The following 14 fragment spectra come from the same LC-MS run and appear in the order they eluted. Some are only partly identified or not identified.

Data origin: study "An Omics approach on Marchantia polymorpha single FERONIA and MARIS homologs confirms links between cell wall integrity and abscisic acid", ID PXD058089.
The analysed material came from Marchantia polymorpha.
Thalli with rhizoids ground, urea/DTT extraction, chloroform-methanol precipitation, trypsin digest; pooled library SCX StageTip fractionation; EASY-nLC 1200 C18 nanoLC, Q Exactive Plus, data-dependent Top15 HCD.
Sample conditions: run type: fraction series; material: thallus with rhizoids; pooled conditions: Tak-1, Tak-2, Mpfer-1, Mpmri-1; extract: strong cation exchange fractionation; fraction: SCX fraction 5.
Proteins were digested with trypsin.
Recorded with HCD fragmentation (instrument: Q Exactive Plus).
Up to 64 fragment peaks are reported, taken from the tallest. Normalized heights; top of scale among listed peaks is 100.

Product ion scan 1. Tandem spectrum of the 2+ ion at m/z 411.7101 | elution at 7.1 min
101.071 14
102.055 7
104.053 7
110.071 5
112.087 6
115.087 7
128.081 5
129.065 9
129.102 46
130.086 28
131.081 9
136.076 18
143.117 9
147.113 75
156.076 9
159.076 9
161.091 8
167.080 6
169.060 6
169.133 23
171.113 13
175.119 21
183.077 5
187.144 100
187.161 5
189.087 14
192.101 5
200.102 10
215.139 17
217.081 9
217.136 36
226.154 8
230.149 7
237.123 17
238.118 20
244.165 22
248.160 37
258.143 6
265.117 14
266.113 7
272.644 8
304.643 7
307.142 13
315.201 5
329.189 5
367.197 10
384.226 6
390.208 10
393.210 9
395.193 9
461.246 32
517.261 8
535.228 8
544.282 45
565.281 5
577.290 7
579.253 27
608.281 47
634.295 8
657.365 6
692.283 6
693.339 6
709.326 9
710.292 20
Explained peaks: y1+ (175.119) | y3+ (390.208) | y4+ (461.246) | y5+ (608.281) | y5++ (304.643) | b2+ (215.139) | y5-CH4SO+ (544.282) | y5-CH4SO++ (272.644) | y6-CH4SO+ (657.365) | a2+ (187.144) | M immonium (104.053) | R-NH3 immonium (112.087)
Candidate sequences:
- TLM(ox)ATNR: 55%

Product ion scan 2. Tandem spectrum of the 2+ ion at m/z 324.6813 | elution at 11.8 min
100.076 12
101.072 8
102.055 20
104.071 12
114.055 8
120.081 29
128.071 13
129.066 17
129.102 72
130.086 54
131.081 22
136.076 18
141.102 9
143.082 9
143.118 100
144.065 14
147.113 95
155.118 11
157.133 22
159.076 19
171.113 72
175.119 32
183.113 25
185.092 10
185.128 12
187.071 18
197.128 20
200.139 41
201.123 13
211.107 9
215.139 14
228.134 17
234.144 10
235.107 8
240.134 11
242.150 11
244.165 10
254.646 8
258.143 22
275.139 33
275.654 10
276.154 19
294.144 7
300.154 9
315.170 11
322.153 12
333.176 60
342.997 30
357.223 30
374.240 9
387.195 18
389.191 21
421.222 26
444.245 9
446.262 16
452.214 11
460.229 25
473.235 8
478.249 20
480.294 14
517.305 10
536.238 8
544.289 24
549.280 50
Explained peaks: -
Candidate sequences: unidentified

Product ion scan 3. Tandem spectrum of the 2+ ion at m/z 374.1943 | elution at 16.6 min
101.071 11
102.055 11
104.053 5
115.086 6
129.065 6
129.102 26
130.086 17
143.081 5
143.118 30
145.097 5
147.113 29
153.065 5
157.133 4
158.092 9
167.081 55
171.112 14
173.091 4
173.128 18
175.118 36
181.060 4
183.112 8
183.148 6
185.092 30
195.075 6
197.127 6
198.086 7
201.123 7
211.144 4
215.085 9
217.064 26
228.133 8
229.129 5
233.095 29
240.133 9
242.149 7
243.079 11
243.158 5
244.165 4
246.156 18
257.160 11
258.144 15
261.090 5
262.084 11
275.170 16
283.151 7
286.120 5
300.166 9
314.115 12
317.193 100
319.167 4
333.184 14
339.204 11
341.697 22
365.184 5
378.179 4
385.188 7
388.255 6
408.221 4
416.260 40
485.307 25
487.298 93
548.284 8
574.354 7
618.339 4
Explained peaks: y1+ (175.118) | y2+ (246.156) | y3+ (317.193) | y4+ (416.260) | y5+ (487.298) | y6+ (618.339) | b2+ (261.090) | y1-NH3+ (158.092) | y2-NH3+ (229.129) | y3-NH3+ (300.166) | b2-H2O+ (243.079) | b3-H2O+ (314.115) | a1+ (102.055) | a2+ (233.095) | parent-H2O++ (365.184) | internal AA-CO (115.086) | internal AA (143.081) | internal AV-CO (143.118) | internal AV (171.112) | internal AVA (242.149) | M immonium (104.053)
Candidate sequences:
- EMAVAAR: 98%
PTMs: none | Molecular formula: C30H54N10O10S | Monoisotopic mass: 746.3745 Da | Precursor mass error: -0.6 ppm | Cleavages seen: 6 of 6 | Order not fixed by the main ion series: none

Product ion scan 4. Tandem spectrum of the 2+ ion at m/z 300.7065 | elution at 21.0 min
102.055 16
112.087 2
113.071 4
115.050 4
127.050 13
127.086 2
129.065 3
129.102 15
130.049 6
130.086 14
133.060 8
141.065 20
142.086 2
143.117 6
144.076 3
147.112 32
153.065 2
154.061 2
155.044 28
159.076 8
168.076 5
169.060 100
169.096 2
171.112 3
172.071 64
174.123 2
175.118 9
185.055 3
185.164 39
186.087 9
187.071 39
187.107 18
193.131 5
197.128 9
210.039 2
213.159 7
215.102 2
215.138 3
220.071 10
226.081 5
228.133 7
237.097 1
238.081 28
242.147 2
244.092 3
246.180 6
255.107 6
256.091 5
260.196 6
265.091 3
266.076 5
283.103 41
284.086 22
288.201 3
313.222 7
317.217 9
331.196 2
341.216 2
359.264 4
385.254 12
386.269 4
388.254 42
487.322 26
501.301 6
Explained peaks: -
Candidate sequences: unknown

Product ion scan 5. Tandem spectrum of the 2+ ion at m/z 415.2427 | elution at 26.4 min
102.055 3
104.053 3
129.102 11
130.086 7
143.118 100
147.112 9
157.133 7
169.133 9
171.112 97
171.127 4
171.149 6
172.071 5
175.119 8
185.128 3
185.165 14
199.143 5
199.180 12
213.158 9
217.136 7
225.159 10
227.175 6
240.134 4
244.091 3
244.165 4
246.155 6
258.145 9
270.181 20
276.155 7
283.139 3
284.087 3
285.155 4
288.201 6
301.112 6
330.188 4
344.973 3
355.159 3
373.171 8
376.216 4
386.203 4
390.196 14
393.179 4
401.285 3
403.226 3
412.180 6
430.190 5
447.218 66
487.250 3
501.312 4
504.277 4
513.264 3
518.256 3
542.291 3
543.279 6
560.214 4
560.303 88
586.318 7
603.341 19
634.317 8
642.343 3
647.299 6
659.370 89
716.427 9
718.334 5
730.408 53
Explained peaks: y1+ (147.112) | y2+ (244.165) | y6+ (659.370) | y6++ (330.188) | y7+ (730.408) | b2+ (171.112) | b3+ (258.145) | b6+ (586.318) | y1-H2O+ (129.102) | y1-NH3+ (130.086) | y6-NH3+ (642.343) | b3-H2O+ (240.134) | a2+ (143.118)
Candidate sequences:
- VASTNIPK: 30%
Probable second peptide in the scan: LAEDIDR/2 at m/z 416.21, with y1+ (175.119) | b2+ (185.128) | y3+ (403.226) | y4+ (518.256) | y5+ (647.299) | y6+ (718.334)

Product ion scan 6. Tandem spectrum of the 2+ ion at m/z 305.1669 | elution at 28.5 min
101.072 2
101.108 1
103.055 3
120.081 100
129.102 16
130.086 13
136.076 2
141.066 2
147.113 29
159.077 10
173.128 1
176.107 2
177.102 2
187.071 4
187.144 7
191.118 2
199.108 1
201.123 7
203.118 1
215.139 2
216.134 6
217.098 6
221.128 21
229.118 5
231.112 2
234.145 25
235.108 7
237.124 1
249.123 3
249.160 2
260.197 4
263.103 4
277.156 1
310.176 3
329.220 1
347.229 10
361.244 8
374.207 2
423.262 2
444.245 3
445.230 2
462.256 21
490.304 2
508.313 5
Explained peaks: -
Candidate sequences: no confident match

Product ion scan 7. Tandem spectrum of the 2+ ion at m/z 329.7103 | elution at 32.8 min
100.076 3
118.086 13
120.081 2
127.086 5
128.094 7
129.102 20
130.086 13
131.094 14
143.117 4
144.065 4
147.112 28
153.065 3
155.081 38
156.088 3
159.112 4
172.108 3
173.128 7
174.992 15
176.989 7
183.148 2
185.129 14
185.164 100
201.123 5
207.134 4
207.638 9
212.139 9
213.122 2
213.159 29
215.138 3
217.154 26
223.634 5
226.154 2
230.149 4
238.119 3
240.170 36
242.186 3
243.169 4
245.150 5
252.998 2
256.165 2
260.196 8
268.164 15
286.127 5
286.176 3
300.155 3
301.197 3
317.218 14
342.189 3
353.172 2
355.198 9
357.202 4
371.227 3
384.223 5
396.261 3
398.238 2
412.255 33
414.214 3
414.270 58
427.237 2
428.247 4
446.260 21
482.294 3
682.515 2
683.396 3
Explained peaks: -
Candidate sequences: unassigned

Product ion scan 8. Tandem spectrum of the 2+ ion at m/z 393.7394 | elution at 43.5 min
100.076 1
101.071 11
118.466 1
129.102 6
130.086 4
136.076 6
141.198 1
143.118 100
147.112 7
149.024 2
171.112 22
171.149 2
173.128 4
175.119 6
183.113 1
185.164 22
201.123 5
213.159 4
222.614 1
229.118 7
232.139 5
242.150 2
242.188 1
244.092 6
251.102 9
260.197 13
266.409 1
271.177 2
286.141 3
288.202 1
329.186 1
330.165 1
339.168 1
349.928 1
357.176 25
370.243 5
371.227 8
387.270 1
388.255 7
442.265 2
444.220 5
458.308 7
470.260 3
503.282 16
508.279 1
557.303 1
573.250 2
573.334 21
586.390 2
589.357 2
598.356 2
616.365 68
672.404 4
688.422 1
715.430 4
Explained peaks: y1+ (147.112) | y2+ (260.197) | y3+ (388.255) | y4+ (503.282) | y5+ (616.365) | y6+ (715.430) | b2+ (171.112) | y1-H2O+ (129.102) | y1-NH3+ (130.086) | y2-H2O+ (242.188) | y3-H2O+ (370.243) | y3-NH3+ (371.227) | y5-H2O+ (598.356) | a2+ (143.118) | internal VL-CO (185.164) | internal LD-CO (201.123) | internal VL (213.159) | internal LD (229.118) | internal QL (242.150) | internal DQ (244.092) | internal LDQ (357.176) | internal LDQL (470.260) | Q immonium (101.071)
Candidate sequences:
- AVLDQLK: 98%
PTMs: none | Molecular formula: C35H63N9O11 | Monoisotopic mass: 785.4647 Da | Precursor mass error: -0.6 ppm | Cleavages seen: 6 of 6 | Order not fixed by the main ion series: none

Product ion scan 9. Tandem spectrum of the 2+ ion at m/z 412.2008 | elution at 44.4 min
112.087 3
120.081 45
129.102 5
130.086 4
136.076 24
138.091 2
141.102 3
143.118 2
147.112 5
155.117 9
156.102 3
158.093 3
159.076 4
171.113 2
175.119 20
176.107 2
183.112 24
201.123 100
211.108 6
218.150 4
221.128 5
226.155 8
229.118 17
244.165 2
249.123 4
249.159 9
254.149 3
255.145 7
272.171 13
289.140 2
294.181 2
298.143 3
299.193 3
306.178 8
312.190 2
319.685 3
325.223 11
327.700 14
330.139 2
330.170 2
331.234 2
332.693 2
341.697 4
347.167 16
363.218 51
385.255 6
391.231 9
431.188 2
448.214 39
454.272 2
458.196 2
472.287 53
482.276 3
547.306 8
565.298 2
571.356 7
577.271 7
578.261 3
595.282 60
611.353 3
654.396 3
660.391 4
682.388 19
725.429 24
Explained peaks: y1+ (175.119) | y3+ (347.167) | y4+ (448.214) | y5+ (595.282) | y5++ (298.143) | b2+ (229.118) | y1-NH3+ (158.093) | y3-NH3+ (330.139) | y4-NH3+ (431.188) | y5-H2O+ (577.271) | y5-NH3+ (578.261) | y5-H2O++ (289.140) | b2-H2O+ (211.108) | a2+ (201.123) | internal TG (159.076) | internal FT-CO (221.128) | internal FT (249.123) | R-NH3 immonium (112.087) | F immonium (120.081)
Candidate sequences:
- DLFTGDR: 60%

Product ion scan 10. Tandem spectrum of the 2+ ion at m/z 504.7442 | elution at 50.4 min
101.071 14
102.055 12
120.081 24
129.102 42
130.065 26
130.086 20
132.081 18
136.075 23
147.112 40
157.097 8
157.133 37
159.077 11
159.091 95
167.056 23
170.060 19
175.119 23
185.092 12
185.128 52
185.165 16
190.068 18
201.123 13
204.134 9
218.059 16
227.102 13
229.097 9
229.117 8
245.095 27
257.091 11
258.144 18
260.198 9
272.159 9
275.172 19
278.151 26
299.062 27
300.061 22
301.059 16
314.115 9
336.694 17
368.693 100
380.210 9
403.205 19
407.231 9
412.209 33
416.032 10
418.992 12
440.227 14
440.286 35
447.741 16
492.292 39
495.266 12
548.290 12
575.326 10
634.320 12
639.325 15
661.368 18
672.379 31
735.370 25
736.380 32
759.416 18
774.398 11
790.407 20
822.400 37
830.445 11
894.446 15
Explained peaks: y1+ (147.112) | y2+ (275.172) | y5+ (634.320) | y6+ (735.370) | y7+ (822.400) | y1-H2O+ (129.102) | y1-NH3+ (130.086) | y2-NH3+ (258.144) | Q immonium (101.071) | W immonium (159.091)
Candidate sequences:
- WSTMDIQK: 90%
PTMs: none | Molecular formula: C44H69N11O14S | Monoisotopic mass: 1007.4746 Da | Precursor mass error: -0.8 ppm | Cleavages seen: 5 of 7 | Order not fixed by the main ion series: M4-I6
Probable second peptide in the scan: LASPM(ox)FVAR/2 at m/z 504.27, with y1+ (175.119) | b2+ (185.128) | b3+ (272.159) | y4+ (492.292) | y5+ (639.325) | y6+ (736.380) | y8+ (894.446)

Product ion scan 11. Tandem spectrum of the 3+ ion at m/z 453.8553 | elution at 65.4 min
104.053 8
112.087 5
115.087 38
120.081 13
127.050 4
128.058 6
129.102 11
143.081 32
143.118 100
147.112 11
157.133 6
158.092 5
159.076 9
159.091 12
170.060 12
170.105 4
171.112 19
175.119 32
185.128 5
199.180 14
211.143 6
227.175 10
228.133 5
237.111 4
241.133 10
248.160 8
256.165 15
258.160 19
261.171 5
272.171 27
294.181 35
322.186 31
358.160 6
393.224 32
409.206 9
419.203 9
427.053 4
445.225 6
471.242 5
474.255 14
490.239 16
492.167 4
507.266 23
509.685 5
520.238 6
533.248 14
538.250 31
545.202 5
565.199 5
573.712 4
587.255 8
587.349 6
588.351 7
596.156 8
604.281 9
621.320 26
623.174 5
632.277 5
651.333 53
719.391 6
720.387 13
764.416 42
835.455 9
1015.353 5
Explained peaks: -
Candidate sequences: no peptide assigned
Several fragments fit a peptide of similar m/z: AALLEDFK/2 at m/z 453.75, with b2+ (143.081) | y1+ (147.112) | b3+ (256.165) | y2+ (294.181) | y3+ (409.206) | y4+ (538.250) | y5+ (651.333) | y6+ (764.416) | y7+ (835.455)

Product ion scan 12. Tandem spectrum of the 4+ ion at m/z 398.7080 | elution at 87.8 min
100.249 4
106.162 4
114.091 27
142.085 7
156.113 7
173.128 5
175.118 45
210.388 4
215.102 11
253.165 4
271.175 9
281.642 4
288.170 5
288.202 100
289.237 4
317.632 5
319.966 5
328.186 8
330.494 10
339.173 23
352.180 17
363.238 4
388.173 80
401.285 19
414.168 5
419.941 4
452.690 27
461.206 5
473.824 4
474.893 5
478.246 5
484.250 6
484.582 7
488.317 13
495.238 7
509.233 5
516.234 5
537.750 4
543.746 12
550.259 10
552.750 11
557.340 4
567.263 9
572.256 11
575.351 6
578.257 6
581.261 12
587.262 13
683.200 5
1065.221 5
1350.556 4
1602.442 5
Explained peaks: -
Candidate sequences: unknown

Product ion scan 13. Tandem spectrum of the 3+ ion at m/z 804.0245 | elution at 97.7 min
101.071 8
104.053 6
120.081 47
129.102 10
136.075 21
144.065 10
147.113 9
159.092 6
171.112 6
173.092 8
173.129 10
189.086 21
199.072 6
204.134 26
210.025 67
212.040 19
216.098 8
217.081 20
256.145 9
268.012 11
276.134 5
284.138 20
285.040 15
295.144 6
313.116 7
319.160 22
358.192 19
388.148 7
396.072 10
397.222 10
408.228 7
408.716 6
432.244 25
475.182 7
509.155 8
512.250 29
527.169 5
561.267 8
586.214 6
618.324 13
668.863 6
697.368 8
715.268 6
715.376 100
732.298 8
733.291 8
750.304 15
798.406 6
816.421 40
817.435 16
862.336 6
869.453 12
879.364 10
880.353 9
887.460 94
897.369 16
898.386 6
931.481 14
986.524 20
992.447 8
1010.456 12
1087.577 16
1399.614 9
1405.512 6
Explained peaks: -
Candidate sequences: none found

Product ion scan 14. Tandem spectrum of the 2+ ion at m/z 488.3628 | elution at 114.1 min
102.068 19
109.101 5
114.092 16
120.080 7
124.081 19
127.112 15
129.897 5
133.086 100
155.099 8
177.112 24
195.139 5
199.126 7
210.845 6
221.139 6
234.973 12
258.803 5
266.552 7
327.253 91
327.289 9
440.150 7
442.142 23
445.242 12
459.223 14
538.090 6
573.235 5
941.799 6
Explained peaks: -
Candidate sequences: none found